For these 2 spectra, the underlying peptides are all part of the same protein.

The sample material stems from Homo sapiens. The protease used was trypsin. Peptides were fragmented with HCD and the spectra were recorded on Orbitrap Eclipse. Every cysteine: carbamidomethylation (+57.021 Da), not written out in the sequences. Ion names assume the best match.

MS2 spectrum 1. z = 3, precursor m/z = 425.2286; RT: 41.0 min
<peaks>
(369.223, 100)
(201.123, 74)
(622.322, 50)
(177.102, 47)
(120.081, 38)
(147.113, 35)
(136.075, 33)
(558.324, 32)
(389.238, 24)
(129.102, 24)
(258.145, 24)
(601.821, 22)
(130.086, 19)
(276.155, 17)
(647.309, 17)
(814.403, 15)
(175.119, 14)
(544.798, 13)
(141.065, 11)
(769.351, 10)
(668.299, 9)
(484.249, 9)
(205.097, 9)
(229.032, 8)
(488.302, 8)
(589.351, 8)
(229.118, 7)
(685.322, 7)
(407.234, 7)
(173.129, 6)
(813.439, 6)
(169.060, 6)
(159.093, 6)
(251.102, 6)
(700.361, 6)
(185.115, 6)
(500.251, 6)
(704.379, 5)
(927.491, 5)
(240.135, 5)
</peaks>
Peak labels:
147.113 → y(1) +K
276.155 → y(2) +E
389.238 → y(3) +L
488.302 → y(4) +V
589.351 → y(5) +T
704.379 → y(6) +D
544.798 → y(9)++ +DRL
601.821 → y(10)++ +N
685.322 → b(6)
129.102 → y(1)-H2O
130.086 → y(1)-NH3
258.145 → y(2)-H2O
169.060 → b(2)-NH3
668.299 → b(6)-NH3
769.351 → b(7)-NH3
Best candidate: ANDRLDTVLEK
P(correct): 99%

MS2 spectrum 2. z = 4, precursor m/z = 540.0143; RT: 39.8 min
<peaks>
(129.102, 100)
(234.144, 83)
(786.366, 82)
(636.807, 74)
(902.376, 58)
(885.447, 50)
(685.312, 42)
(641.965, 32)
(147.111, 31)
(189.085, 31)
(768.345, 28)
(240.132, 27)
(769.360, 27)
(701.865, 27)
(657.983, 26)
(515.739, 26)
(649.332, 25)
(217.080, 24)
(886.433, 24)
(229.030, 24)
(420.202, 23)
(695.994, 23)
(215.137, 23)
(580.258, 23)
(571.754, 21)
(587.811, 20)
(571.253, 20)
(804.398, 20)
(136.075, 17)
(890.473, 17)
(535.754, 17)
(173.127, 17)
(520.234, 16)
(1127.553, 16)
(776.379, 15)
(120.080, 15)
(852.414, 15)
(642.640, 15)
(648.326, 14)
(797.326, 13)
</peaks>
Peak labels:
147.111 → y(1) +K
234.144 → y(2) +S
420.202 → y(4) +AD
902.376 → y(8)
515.739 → y(9)++ +K
580.258 → y(10)++ +E
636.807 → y(11)++ +L
657.983 → y(17)+++
695.994 → y(18)+++ +N
685.312 → b(6)
786.366 → b(7) +T
885.447 → b(8) +V
1127.553 → b(10) +LE
641.965 → b(17)+++
129.102 → y(1)-H2O
797.326 → y(7)-H2O
571.253 → y(10)-H2O++
571.754 → y(10)-NH3++
768.345 → b(7)-H2O
535.754 → p-NH3++++
189.085 → internal DT-CO
217.080 → internal DT
Best candidate: ANDRLDTVLEKSEEHADSK
P(correct): 99%

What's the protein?
Microtubule-associated protein 2 (MAP2, P11137).